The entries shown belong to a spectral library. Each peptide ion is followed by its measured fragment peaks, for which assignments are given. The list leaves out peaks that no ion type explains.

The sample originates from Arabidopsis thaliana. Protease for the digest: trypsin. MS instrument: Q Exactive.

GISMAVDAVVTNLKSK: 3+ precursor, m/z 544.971
BEGIN PEAKS
589.372 82 y5
622.859 216 y12(2+)
690.415 504 y6
789.486 720 y7
888.544 379 y8
959.587 248 y9
1074.616 999 y10
1173.680 300 y11
1244.722 215 y12
END PEAKS
Certainty: 99%